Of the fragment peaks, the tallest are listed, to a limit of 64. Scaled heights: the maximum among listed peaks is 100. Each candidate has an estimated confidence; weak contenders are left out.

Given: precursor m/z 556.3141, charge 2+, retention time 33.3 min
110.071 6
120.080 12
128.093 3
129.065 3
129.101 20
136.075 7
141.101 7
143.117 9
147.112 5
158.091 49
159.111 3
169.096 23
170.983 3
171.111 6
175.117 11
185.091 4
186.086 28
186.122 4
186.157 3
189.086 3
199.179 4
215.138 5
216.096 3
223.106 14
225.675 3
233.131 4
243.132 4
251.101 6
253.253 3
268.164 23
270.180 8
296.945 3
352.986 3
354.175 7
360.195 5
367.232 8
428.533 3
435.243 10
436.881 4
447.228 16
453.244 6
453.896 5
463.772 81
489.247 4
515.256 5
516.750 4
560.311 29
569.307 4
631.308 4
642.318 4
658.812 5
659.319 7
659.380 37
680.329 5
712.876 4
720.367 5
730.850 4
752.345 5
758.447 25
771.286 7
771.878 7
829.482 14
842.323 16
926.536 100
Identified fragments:
m/z 175.12: y1
m/z 360.20: y3
m/z 447.23: y4
m/z 560.31: y5
m/z 659.38: y6
m/z 758.45: y7
m/z 829.48: y8
m/z 926.54: y9
m/z 463.77: y9²⁺
m/z 186.09: b2
m/z 354.18: b4
m/z 453.24: b5
m/z 158.09: a2
m/z 141.10: int AP-CO
m/z 143.12: int AV-CO
m/z 169.10: int AP
m/z 171.11: int AV
m/z 216.10: int SQ
m/z 268.16: int PAV
m/z 270.18: int AVV
m/z 367.23: int PAVV
Match: (cam)-GAPAVVISQGR
Match confidence: 70%

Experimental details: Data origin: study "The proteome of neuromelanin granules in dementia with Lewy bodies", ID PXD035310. organism=Homo sapiens. The digestion used trypsin. Mass spectrometer: Orbitrap Fusion Lumos. Fragmentation method: HCD.